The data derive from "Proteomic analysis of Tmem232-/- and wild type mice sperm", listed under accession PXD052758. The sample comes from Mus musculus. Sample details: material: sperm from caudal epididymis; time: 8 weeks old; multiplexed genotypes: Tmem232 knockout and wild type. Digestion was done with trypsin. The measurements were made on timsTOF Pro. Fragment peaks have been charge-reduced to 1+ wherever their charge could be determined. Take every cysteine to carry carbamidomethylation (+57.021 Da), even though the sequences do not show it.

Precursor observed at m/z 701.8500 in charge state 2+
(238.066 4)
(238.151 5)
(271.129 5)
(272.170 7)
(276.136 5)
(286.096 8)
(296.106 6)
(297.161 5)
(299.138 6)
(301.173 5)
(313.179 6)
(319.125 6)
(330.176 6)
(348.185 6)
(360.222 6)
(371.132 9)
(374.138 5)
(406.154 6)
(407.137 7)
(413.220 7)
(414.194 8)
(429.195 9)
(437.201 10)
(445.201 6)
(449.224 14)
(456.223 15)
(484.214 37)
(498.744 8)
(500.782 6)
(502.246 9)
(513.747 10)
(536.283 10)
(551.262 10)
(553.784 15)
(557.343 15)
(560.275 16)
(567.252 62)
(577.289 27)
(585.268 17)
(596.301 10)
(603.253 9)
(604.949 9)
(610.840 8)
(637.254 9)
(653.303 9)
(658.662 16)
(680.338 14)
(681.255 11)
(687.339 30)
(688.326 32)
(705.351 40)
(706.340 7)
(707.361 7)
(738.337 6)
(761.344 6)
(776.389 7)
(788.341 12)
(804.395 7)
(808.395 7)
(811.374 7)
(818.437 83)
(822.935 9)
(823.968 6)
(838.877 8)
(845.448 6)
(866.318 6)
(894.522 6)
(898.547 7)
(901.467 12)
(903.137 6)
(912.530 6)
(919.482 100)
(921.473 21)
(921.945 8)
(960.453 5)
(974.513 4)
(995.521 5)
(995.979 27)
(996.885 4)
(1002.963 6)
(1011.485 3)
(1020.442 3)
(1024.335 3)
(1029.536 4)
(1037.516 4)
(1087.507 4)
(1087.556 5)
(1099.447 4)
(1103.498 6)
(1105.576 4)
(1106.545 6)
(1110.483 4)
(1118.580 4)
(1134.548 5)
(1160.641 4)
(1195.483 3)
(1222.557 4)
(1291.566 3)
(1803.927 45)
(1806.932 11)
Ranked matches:
* [-17.0265]-QSVWTLQQTSNK: almost certain, 99%
Calculated mass: 1401.6888 Da
Precursor error: -2.4 ppm
Intensity explained: 45%
Cleavages seen: 6 of 11
Source protein: Prominin-1 (Prom1, O54990)
Location: 699-710
Taxon: Mus musculus
Observed mass: 1401.685 Da
Ions assigned: 330.176: y3-H2O; 348.185: y3; 445.201: int QQTS; 456.223: a4; 484.214: b4; 560.275: y5-NH3; 567.252: b5-H2O; 577.289: y5; 585.268: b5; 680.338: b6-H2O; 687.339: y6-H2O; 688.326: y6-NH3; 705.351: y6; 808.395: b7-H2O; 818.437: y7; 901.467: y8-H2O; 919.482: y8; 1037.516: b9-H2O; 1087.556: y9-H2O; 1105.576: y9